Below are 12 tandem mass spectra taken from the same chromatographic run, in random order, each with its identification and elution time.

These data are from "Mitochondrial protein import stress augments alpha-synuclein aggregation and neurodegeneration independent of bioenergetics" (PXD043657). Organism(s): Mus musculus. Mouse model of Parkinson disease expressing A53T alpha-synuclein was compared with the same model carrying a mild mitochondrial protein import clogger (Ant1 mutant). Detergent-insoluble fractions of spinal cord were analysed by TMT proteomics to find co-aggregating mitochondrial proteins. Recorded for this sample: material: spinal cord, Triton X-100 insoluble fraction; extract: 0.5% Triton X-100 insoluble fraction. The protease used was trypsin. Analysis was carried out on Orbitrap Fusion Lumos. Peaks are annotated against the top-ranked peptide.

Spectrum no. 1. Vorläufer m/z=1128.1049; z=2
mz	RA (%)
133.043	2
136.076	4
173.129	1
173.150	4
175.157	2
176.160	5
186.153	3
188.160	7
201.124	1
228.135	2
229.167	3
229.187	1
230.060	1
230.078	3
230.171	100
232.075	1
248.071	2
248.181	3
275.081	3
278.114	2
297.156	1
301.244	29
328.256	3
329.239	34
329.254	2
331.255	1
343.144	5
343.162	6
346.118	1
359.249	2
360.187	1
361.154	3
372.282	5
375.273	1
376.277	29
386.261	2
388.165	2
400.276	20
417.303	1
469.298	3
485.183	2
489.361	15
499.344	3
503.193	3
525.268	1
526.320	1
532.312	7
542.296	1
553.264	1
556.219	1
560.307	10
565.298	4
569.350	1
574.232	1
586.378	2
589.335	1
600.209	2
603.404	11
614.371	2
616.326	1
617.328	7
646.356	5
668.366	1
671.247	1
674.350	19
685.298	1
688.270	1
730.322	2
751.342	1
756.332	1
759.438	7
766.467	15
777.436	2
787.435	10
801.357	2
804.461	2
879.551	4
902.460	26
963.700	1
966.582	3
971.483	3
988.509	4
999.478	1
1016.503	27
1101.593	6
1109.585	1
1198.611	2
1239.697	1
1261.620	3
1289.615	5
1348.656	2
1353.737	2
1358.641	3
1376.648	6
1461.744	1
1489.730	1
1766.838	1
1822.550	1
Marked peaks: y1 (376.277), y2 (489.361), y3 (603.404), y4 (766.467), y5 (879.551), y6 (966.582), y8 (1239.697), y9 (1353.737), b1 (329.239), b2 (400.276), b3 (560.307), b4 (617.328), b5 (674.350), b6 (787.435), b7 (902.460), b8 (1016.503), b10 (1289.615), b11 (1376.648), b12 (1489.730), b14 (1766.838), y1-NH3 (359.249), y3-NH3 (586.378), y7-NH3 (1109.585), y9-H2O++ (668.366), b3-H2O (542.296), b8-NH3 (999.478), b11-H2O (1358.641), a1 (301.244), a2 (372.282), a3 (532.312), a4 (589.335), a5 (646.356), a6 (759.438), a8 (988.509), a10 (1261.620), a11 (1348.656), a12 (1461.744), int(SI-CO) (173.129), int(SI) (201.124), int(NI) (228.135), int(C[+57.0215]S-H2O) (230.060), int(DN) (230.078), int(AC[+57.0215]) (232.075), int(C[+57.0215]S) (248.071), int(C[+57.0215]GG) (275.081), int(YN) (278.114), int(IC[+57.0215]S-H2O) (343.144), int(LDN) (343.162), int(AC[+57.0215]GG) (346.118), int(IC[+57.0215]S) (361.154), int(NIC[+57.0215]) (388.165), int(DNIC[+57.0215]) (503.193), immonium C(cam) (133.043), immonium Y (136.076), cleaved tag (230.171)
Assignment: [+229.1629]-VAC[+57.0215]GGLDNIC[+57.0215]SIYNLK[+229.1629]
Confidence: 99%
Elution time: 103.6 minutes

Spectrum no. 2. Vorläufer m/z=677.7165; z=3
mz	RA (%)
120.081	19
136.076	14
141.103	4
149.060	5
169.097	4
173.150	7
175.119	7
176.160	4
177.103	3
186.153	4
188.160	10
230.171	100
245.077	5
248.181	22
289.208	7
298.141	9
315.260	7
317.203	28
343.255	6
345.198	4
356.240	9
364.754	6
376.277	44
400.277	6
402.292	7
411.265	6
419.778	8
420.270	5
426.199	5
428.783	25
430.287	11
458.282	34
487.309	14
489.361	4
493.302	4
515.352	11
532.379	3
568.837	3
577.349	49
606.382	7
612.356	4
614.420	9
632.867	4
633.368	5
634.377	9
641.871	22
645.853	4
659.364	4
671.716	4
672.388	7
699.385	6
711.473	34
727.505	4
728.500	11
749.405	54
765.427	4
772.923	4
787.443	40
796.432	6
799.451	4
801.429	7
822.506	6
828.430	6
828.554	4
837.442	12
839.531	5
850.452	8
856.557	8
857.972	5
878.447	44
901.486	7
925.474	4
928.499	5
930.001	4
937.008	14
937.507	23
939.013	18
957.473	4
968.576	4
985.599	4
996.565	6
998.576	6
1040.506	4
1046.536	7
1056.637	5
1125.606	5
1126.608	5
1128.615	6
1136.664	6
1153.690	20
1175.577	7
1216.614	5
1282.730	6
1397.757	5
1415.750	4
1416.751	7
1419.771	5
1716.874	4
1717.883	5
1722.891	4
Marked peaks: y1 (376.277), y2 (532.379), y4 (728.500), y4++ (364.754), y5 (856.557), y5++ (428.783), y6 (985.599), y6++ (493.302), y7 (1056.637), y8 (1153.690), y8++ (577.349), y9 (1282.730), y9++ (641.871), y10 (1397.757), y10++ (699.385), y11++ (772.923), y12++ (801.429), y13++ (857.972), b1 (317.203), b2 (430.287), b3 (487.309), b4 (634.377), b5 (749.405), b6 (878.447), b8 (1046.536), b9 (1175.577), b13++ (828.430), y2-NH3 (515.352), y3-NH3 (614.420), y4-NH3 (711.473), y4-NH3++ (356.240), y5-NH3 (839.531), y5-NH3++ (420.270), y6-NH3 (968.576), y8-NH3 (1136.664), y8-NH3++ (568.837), y9-H2O++ (632.867), a1 (289.208), a2 (402.292), a4 (606.382), a6 (850.452), precursor-H2O+++ (671.716), int(PA-CO) (141.103), int(PA) (169.097), int(DE) (245.077), int(EPA) (298.141), int(PAEQ) (426.199), immonium F (120.081), cleaved tag (230.171), y9-H2O++ isotope (633.368)
Assignment: [+229.1629]-SLGFDEPAEQPVRK[+229.1629]
Confidence: 99%
Elution time: 79.3 minutes

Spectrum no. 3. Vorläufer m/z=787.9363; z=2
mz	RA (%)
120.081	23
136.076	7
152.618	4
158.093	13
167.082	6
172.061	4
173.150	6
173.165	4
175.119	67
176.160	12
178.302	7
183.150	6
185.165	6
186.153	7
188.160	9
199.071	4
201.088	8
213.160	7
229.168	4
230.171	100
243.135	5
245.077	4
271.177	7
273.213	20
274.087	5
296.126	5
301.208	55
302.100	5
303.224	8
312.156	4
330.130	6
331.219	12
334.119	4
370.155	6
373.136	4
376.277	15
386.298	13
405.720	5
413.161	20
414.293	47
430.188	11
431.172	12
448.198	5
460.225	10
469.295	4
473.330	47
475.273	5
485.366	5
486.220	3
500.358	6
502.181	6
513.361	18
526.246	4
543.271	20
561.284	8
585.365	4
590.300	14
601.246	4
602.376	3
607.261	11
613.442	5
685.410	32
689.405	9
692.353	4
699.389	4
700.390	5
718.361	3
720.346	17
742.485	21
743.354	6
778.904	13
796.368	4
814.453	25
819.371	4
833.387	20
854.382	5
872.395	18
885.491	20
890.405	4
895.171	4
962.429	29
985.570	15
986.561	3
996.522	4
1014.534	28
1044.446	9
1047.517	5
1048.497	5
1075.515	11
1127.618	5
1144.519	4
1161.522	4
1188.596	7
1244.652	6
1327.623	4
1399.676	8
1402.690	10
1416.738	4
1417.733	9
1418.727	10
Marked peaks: y1 (175.119), y4 (500.358), y5 (613.442), y6 (742.485), y8 (985.570), y11 (1244.652), b1 (331.219), b3 (475.273), b4 (590.300), b5 (718.361), b6 (833.387), b7 (962.429), b8 (1075.515), b9 (1188.596), y1-NH3 (158.093), y2-NH3 (271.177), a1 (303.224), a8 (1047.517), int(QDE) (373.136), int(QDEI) (486.220), cleaved tag (230.171)
Assignment: [+229.1629]-TSGN[+0.9840]QDEILVIR
Confidence: 99%
Elution time: 87.8 minutes

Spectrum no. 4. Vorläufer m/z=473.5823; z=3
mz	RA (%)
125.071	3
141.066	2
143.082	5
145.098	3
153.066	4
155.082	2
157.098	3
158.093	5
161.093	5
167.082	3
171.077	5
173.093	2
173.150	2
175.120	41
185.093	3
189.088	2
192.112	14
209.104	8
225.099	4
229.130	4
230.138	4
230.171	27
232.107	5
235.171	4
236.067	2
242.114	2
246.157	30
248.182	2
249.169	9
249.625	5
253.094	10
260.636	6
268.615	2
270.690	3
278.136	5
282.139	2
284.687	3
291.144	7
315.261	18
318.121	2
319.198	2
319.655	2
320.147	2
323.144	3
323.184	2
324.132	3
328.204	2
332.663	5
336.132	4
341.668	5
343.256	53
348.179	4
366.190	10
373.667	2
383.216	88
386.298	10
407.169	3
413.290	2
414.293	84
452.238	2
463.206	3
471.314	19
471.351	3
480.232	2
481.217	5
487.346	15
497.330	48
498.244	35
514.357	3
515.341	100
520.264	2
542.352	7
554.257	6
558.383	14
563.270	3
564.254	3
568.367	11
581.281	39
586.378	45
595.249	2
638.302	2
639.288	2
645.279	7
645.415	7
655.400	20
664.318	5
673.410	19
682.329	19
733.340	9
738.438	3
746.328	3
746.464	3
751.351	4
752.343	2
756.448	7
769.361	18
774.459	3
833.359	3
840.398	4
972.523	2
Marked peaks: y1 (175.120), y2 (246.157), y3 (383.216), y3++ (192.112), y4 (498.244), y4++ (249.625), y5 (645.279), y5++ (323.144), y6 (746.328), y6++ (373.667), y7 (833.359), b1 (343.256), b2 (414.293), b3 (515.341), b4 (586.378), b5 (673.410), b6 (774.459), y1-NH3 (158.093), y2-NH3 (229.130), y3-NH3 (366.190), y4-H2O (480.232), y4-NH3 (481.217), y5-CH4SO (581.281), y5-CH4SO++ (291.144), y6-CH4SO (682.329), y6-CH4SO++ (341.668), y7-CH4SO (769.361), y8-CH4SO (840.398), b3-H2O (497.330), b4-H2O (568.367), b5-H2O (655.400), b6-H2O (756.448), b8-CH4SO (972.523), a1 (315.261), a2 (386.298), a3 (487.346), a4 (558.383), a5 (645.415), a6 (746.464), int(AT-CO) (145.098), int(AT-H2O) (155.082), int(ST-CO) (161.093), int(ST-H2O) (171.077), int(AT) (173.093), int(ST) (189.088), int(HA) (209.104), int(DH-CO) (225.099), int(DH) (253.094), int(DHA) (324.132), cleaved tag (230.171)
Assignment: [+229.1629]-LATASTM[+15.9949]DHAR
Confidence: 99%
Elution time: 22.4 minutes

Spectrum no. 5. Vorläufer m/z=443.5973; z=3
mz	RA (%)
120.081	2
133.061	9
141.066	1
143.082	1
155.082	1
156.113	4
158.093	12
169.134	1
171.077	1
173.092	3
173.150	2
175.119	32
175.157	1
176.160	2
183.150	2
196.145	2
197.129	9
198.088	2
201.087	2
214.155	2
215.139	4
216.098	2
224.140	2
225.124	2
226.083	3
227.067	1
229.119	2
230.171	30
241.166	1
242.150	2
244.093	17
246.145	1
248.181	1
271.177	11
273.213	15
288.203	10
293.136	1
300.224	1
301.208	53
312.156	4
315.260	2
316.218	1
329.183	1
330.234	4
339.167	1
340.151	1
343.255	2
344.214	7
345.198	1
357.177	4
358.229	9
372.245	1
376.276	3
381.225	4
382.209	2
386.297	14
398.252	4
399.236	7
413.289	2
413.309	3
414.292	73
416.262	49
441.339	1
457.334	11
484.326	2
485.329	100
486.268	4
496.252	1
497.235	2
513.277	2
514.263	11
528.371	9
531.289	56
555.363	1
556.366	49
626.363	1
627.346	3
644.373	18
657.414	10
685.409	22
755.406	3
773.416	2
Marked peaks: y1 (175.119), y2 (288.203), y3 (416.262), y4 (531.289), y5 (644.373), y6 (773.416), b1 (301.208), b2 (414.292), b3 (485.329), b4 (556.366), b5 (685.409), y1-NH3 (158.093), y2-NH3 (271.177), y3-H2O (398.252), y3-NH3 (399.236), y4-H2O (513.277), y4-NH3 (514.263), y5-NH3 (627.346), y6-H2O (755.406), a1 (273.213), a2 (386.297), a3 (457.334), a4 (528.371), a5 (657.414), int(AA) (143.082), int(AE-CO) (173.092), int(AE) (201.087), int(QL-CO) (214.155), int(N[+0.9840]Q-CO) (216.098), int(LN[+0.9840]) (229.119), int(QL) (242.150), int(N[+0.9840]Q) (244.093), int(LN[+0.9840]Q) (357.177), cleaved tag (230.171)
Assignment: [+229.1629]-ALAAELN[+0.9840]QLR
Confidence: 99%
Elution time: 81.0 minutes

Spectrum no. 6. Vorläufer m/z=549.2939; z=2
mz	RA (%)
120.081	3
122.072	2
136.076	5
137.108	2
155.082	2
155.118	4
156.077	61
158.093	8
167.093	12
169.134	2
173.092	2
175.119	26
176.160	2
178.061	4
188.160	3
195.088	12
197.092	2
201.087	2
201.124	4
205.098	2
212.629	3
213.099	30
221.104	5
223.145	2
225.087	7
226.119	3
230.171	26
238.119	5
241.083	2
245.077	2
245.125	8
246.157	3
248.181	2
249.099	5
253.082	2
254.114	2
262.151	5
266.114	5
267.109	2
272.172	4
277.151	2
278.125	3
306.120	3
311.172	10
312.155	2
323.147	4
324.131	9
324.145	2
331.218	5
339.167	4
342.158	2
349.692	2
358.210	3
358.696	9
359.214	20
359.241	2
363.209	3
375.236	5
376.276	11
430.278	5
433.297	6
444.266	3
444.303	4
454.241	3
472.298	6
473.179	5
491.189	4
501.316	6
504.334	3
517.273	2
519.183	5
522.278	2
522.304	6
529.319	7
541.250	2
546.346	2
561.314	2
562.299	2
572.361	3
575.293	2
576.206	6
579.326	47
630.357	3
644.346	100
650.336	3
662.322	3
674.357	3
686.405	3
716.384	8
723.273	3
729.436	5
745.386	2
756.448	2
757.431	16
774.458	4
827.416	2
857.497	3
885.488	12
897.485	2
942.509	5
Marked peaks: y1 (156.077), y2 (213.099), y4 (454.241), b1 (359.214), b2 (472.298), b3 (529.319), b4 (644.346), b5 (757.431), b6 (885.488), b7 (942.509), y2-H2O (195.088), y3-H2O (323.147), y3-NH3 (324.131), a1 (331.218), a2 (444.303), a5 (729.436), a6 (857.497), cleaved tag (230.171)
Assignment: [+229.1629]-ELGDIQGH
Confidence: 99%
Elution time: 50.1 minutes

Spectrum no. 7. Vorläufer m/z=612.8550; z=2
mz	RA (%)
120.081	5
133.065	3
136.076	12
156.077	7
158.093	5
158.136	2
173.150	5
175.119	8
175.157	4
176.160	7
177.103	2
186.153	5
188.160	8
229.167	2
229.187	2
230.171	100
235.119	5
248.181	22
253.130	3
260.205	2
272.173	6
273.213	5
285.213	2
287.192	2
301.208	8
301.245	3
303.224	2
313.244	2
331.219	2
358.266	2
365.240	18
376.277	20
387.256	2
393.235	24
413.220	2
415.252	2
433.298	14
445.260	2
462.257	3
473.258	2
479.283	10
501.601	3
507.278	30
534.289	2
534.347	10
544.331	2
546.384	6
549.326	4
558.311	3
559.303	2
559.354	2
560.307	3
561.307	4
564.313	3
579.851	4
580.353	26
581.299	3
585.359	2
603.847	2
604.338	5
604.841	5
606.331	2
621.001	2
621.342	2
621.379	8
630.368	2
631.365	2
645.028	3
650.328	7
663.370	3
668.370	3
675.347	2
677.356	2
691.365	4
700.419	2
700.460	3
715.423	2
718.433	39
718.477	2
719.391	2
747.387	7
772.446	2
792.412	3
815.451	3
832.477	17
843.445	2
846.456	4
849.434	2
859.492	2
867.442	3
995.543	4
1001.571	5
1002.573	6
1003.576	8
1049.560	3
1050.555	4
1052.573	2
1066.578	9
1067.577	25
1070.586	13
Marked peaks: y1 (376.277), y2 (433.298), y3 (534.347), y4 (621.379), y5 (718.433), y6 (832.477), b1 (393.235), b2 (507.278), b3 (604.338), b4 (691.365), b5 (792.412), b6 (849.434), y1-H2O (358.266), y5-H2O (700.419), y6-NH3 (815.451), a1 (365.240), a2 (479.283), a4 (663.370), precursor-H2O++ (603.847), immonium Y (136.076), cleaved tag (230.171)
Assignment: [+229.1629]-YNPSTGK[+229.1629]
Confidence: 99%
Elution time: 42.3 minutes

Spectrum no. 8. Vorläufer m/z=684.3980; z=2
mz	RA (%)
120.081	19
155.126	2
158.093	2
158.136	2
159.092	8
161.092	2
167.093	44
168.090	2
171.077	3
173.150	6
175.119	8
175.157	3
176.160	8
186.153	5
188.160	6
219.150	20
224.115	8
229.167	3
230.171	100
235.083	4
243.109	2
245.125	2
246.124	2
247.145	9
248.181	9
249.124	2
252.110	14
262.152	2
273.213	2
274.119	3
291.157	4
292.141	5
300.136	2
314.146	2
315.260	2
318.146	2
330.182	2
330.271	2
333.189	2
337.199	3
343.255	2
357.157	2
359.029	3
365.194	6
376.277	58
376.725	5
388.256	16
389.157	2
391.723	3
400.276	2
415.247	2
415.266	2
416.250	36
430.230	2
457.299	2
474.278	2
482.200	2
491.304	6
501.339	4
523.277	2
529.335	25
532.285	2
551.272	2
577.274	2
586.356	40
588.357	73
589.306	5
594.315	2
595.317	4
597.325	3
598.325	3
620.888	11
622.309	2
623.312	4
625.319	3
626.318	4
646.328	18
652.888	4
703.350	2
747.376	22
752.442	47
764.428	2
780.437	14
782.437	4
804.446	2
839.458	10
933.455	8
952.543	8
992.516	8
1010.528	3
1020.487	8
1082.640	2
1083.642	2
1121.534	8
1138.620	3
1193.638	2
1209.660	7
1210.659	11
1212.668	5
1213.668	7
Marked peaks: y1 (376.277), y2 (491.304), y3 (588.357), y4 (782.437), y4++ (391.723), y5 (839.458), y6 (952.543), b1 (416.250), b2 (529.335), b3 (586.356), b4 (780.437), b6 (992.516), y2-NH3 (474.278), y4-H2O (764.428), a1 (388.256), a2 (501.339), a4 (752.442), int(LGH[+57.0215]) (365.194), immonium W (159.092), cleaved tag (230.171)
Assignment: [+229.1629]-WLGH[+57.0215]PDK[+229.1629]
Confidence: 90%
Elution time: 65.0 minutes

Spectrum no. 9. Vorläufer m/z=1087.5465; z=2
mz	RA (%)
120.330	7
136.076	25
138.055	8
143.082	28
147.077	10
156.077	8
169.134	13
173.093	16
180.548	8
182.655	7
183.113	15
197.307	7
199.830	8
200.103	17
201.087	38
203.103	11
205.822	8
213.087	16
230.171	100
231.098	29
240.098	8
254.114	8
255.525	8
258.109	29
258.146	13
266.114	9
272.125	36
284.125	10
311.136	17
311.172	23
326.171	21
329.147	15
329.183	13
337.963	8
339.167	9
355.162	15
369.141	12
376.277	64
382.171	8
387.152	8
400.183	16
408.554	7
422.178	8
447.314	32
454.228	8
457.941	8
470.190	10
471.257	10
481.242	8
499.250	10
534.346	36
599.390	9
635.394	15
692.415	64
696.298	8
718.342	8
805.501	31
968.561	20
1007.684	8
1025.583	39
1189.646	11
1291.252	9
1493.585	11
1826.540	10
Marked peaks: y1 (376.277), y2 (447.314), y3 (534.346), y4 (635.394), y5 (692.415), y6 (805.501), y7 (968.561), y8 (1025.583), b2 (143.082), b3 (272.125), b5 (400.183), b6 (499.250), b3-H2O (254.114), b5-H2O (382.171), b6-H2O (481.242), a6 (471.257), int(EAG-H2O) (240.098), int(EAG) (258.109), int(GVT) (258.146), int(AEAG) (329.147), int(AGVT) (329.183), int(EEQ-H2O) (369.141), int(EEQ) (387.152), immonium Y (136.076), cleaved tag (230.171)
Assignment: AAEAGVTEEQYGYLGTSAK[+229.1629]
Confidence: 98%
Elution time: 81.2 minutes

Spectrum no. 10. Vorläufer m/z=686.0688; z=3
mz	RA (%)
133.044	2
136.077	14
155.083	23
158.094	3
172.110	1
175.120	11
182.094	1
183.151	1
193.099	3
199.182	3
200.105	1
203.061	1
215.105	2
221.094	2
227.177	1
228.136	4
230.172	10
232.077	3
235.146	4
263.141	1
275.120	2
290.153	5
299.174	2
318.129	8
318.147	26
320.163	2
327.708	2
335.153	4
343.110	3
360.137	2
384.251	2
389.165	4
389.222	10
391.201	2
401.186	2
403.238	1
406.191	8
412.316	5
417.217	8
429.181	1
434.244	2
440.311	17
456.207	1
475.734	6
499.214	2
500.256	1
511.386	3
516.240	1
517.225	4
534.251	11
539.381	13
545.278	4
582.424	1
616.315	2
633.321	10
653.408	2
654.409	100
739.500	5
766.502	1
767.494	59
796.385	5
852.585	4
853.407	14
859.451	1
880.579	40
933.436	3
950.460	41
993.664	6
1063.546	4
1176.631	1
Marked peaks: y1 (175.120), y2 (335.153), y3 (406.191), y4 (534.251), y5 (633.321), y6 (796.385), y7 (853.407), y8 (950.460), y8++ (475.734), y9 (1063.546), y10 (1176.631), b2 (440.311), b3 (539.381), b4 (654.409), b5 (767.494), b6 (880.579), b7 (993.664), y1-NH3 (158.094), y2-NH3 (318.129), y3-NH3 (389.165), y4-H2O (516.240), y4-NH3 (517.225), y8-NH3 (933.436), a2 (412.316), a3 (511.386), a5 (739.500), a6 (852.585), int(PG) (155.083), int(QA-CO) (172.110), int(GY-CO) (193.099), int(IL-CO) (199.182), int(QA) (200.105), int(VD) (215.105), int(GY) (221.094), int(IL) (227.177), int(VQ) (228.136), int(AC[+57.0215]) (232.077), int(YV-CO) (235.146), int(YV) (263.141), int(VQA) (299.174), int(PGY) (318.147), int(GYV) (320.163), int(QAC[+57.0215]) (360.137), int(YVQ) (391.201), int(PGYV) (417.217), int(PGYVQ) (545.278), int(PGYVQA) (616.315), immonium C(cam) (133.044), immonium Y (136.077), cleaved tag (230.172)
Assignment: [+229.1629]-PLVDILILPGYVQAC[+57.0215]R
Confidence: 99%
Elution time: 129.1 minutes

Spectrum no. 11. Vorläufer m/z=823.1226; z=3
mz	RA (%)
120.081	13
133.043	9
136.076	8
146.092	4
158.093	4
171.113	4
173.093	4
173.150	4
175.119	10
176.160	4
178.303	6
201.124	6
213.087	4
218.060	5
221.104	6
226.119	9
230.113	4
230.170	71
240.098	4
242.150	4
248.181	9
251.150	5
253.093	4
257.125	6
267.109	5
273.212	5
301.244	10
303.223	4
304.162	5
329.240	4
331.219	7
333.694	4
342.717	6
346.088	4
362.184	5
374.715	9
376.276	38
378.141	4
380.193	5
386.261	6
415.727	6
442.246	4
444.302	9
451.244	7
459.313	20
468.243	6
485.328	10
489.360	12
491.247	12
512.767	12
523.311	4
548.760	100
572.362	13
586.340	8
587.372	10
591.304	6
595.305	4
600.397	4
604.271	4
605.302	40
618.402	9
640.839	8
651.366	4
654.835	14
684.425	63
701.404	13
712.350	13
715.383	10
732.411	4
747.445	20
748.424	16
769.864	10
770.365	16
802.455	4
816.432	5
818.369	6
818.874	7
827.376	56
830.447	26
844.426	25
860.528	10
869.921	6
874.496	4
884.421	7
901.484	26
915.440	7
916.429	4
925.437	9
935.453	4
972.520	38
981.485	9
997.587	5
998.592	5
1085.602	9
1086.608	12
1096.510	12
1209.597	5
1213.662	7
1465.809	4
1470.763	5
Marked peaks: y1 (376.276), y2 (489.360), y3 (618.402), y4 (747.445), y5 (860.528), y6 (997.587), y10++ (748.424), b1 (331.219), b2 (444.302), b3 (572.362), b4 (701.404), b5 (830.447), b6 (901.484), b7 (972.520), b8 (1085.602), b9 (1213.662), b11 (1470.763), y3-H2O (600.397), b15-NH3++ (981.485), a1 (303.223), a5 (802.455), int(EHL-H2O) (362.184), int(EHL) (380.193), cleaved tag (230.170), y6 isotope (998.592), b8 isotope (1086.608)
Assignment: [+229.1629]-TLQEEAAIQQEHLEELK[+229.1629]
Confidence: 99%
Elution time: 94.2 minutes

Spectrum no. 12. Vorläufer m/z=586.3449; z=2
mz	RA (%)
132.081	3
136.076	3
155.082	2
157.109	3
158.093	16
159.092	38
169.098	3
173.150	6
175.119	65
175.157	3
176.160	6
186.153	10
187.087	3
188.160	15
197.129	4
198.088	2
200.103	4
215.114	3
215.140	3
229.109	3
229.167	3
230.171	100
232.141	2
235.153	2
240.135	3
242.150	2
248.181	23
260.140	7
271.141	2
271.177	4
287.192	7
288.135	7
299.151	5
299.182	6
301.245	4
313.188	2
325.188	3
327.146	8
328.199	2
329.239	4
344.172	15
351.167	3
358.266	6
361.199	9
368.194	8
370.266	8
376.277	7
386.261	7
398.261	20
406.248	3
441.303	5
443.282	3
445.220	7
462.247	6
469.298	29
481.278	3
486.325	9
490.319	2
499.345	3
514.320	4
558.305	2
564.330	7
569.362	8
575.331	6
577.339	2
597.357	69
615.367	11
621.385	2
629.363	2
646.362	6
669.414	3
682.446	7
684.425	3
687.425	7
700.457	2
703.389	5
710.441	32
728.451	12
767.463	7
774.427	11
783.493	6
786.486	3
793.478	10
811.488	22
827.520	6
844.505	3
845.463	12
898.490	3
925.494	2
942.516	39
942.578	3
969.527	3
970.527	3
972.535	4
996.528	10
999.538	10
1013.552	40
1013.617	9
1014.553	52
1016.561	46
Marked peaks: y1 (175.119), y2 (361.199), y3 (462.247), y4 (575.331), y5 (703.389), y6 (774.427), y7 (845.463), b2 (398.261), b3 (469.298), b4 (597.357), b5 (710.441), b6 (811.488), y1-H2O (157.109), y1-NH3 (158.093), y2-NH3 (344.172), y3-NH3 (445.220), y4-NH3 (558.305), b6-H2O (793.478), a2 (370.266), a3 (441.303), a4 (569.362), a5 (682.446), a6 (783.493), precursor-H2O++ (577.339), int(AAQ) (271.141), int(AQL) (313.188), immonium W (159.092), cleaved tag (230.171)
Assignment: [+229.1629]-PAAQLTWR
Confidence: 99%
Elution time: 66.5 minutes